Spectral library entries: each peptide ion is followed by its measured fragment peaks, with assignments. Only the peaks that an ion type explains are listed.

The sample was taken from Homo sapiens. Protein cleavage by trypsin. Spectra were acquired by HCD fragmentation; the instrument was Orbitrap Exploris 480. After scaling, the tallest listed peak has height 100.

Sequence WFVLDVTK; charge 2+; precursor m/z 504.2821
• 120.080/23 (imm(F))
• 147.112/17 (y1)
• 159.091/81 (imm(W))
• 248.160/23 (y2)
• 306.161/63 (a2)
• 328.188/17 (internal VLD)
• 334.157/23 (b2)
• 462.256/17 (y4)
• 575.343/31 (y5)
• 674.409/100 (y6)
• 821.482/50 (y7)
Assignment confidence: 99%

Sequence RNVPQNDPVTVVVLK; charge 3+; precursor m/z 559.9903
• 129.102/11 (y1-H2O)
• 130.086/8 (y1-NH3)
• 147.113/17 (y1)
• 169.133/15 (internal VP-CO)
• 197.128/6 (internal VP)
• 201.123/6 (internal VT)
• 226.119/9 (internal PQ)
• 230.077/13 (internal ND)
• 260.197/14 (y2)
• 271.150/8 (b2)
• 298.172/12 (b5++)
• 300.191/6 (internal VTV)
• 342.222/37 (a3)
• 355.191/7 (b6++)
• 359.264/6 (y3)
• 370.218/100 (b3)
• 397.244/6 (internal PVTV)
• 399.257/9 (internal VTVV)
• 404.192/11 (b7-NH3++)
• 412.704/12 (b7++)
• 427.787/31 (y8++)
• 455.186/36 (internal PQND)
• 458.333/15 (y4)
• 461.230/11 (b8++)
• 496.312/11 (internal PVTVV)
• 557.400/14 (y5)
• 595.321/39 (b5)
• 654.876/5 (y12++)
• 658.447/56 (y6)
• 692.348/7 (b6-NH3)
• 709.374/16 (b6)
• 757.517/21 (y7)
• 807.376/17 (b7-NH3)
• 824.396/71 (b7)
• 854.566/72 (y8)
• 1083.635/8 (y10)
Assignment confidence: 99%

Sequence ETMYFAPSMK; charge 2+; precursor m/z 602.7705
• 120.080/53 (imm(F))
• 129.102/95 (y1-H2O)
• 130.087/39 (y1-NH3)
• 136.075/91 (imm(Y))
• 147.112/85 (y1)
• 203.102/24 (a2)
• 213.087/30 (b2-H2O)
• 231.097/15 (b2)
• 344.129/21 (b3-H2O)
• 462.236/83 (y4)
• 533.274/54 (y5)
• 680.339/100 (y6)
• 843.405/75 (y7)
Assignment confidence: 99%